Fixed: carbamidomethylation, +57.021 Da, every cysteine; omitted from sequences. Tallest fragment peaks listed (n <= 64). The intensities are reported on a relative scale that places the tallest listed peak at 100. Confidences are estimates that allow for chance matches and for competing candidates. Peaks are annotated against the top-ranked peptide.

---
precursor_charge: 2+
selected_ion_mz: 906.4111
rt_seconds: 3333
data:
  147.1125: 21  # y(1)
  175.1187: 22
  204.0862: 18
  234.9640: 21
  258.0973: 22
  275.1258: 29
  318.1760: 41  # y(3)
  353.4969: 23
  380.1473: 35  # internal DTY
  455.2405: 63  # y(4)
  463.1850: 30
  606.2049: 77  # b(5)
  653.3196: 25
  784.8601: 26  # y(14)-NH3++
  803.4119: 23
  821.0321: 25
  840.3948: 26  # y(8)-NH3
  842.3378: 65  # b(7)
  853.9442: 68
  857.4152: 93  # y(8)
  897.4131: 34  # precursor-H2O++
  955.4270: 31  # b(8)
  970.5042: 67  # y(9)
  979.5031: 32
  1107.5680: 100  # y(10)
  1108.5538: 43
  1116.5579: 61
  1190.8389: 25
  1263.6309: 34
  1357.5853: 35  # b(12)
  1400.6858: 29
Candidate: [Gln->pyro-Glu]-QDTYDVHLSLSDHGNK (90%)
PTMs: cyclisation to pyroglutamate on the N-terminus; Chemical formula: C77H114N22O29; From protein: Cadherin-3 (CDH3, P22223)

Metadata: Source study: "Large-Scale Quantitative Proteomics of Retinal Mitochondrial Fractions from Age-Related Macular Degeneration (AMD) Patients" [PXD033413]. Organism: Homo sapiens. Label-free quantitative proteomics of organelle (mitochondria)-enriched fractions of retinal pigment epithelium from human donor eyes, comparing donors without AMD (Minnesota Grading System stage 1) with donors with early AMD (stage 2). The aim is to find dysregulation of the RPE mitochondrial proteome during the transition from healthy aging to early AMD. Sample details: material: retinal pigment epithelium, organelle-enriched fraction; clinical group: no AMD (Minnesota Grading System stage 1). Digestion was done with trypsin. Instrument: Orbitrap Fusion Lumos.